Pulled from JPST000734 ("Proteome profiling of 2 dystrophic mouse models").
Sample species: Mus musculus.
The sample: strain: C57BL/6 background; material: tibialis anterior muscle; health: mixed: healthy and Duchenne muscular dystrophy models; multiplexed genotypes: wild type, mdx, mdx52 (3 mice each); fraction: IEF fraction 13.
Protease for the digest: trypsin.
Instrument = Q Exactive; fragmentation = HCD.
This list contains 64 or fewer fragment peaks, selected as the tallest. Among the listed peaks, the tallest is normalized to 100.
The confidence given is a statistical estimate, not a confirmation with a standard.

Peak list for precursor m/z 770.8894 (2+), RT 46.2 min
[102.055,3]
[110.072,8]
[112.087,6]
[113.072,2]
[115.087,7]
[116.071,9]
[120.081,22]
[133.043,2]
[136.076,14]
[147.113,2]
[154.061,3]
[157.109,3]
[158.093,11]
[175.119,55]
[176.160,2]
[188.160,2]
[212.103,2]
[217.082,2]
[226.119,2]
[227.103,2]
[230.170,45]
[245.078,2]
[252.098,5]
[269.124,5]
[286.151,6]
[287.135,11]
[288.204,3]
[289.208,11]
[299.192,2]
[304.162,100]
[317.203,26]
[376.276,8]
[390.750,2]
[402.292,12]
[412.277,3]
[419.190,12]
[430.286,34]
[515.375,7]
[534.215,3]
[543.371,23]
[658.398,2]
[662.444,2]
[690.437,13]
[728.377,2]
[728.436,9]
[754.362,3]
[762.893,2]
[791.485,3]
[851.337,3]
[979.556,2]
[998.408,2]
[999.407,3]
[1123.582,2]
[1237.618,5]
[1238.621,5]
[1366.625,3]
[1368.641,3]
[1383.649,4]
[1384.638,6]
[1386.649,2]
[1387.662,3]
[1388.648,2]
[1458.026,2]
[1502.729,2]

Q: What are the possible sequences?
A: [TMT6plex]-SLLFTSEDDER (0.99)

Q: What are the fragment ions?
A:
102.06	imm. E
112.09	imm. R-17
120.08	imm. F
157.11	y1-18
158.09	y1-17
175.12	y1
217.08	int. SE
230.17	whole tag
245.08	int. ED
286.15	y2-18
287.14	y2-17
289.21	a1
304.16	y2
317.20	b1
402.29	a2
412.28	b2-18
419.19	y3
430.29	b2
515.38	a3
534.22	y4
543.37	b3
662.44	a4
690.44	b4
791.49	b5
851.34	y7
998.41	y8
999.41	y8 isotope
1237.62	b9
1238.62	b9 isotope

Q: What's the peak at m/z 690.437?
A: You are looking at b4 at m/z 690.437, which corresponds to the first 4 residues (SLLF), charge 1+.

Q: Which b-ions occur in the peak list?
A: b1, b2, b3, b4, b5 and b9.